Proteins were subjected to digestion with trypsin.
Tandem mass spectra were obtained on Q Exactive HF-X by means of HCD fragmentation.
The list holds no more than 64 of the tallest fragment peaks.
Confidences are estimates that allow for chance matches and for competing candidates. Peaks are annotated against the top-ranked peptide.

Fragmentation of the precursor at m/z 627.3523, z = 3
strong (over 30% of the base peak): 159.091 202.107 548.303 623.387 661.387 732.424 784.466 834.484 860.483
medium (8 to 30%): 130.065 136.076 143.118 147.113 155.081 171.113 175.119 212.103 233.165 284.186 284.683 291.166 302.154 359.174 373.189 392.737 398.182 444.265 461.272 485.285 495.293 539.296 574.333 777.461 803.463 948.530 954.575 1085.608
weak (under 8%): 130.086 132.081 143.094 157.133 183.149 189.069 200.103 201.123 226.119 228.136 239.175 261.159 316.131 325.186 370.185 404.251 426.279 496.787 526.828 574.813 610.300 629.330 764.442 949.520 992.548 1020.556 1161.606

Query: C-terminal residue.
Lysine, i.e. K.

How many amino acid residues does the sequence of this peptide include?
Number of residues: 21.

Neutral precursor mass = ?
The calculation (m/z − 1.00728) × 3 returns 1879.035 Da.

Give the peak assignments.
y1 +K 147.113; y3 +GS 291.166; y4 +L 404.251; y5 +G 461.272; y6 +S 548.303; y7 +L 661.387; y8 +A 732.424; y9 +A 803.463; y10 +G 860.483; y14++ 629.330; b7 623.387; b9 +PG 777.461; b10 +G 834.484; b11 +W 1020.556; b12++ +G 539.296; b13++ +A 574.813; y1-NH3 130.086; internal-AV-CO 143.118; internal-PG 155.081; internal-AV 171.113; internal-GAA 200.103; internal-LS 201.123; internal-PGG 212.103; internal-PGA 226.119; internal-GAV 228.136; internal-PGAV 325.186; internal-PGGW 398.182; internal-PGAVGL 495.293; W immonium 159.091

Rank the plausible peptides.
1) KPGAVGLPGGWGAALSGLGSK, very high, 99%

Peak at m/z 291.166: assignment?
m/z 291.166 represents y3, namely the last 3 residues (GSK), charge 1+.

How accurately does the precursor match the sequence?
Calc. m/z 627.3511, error +1.9 ppm.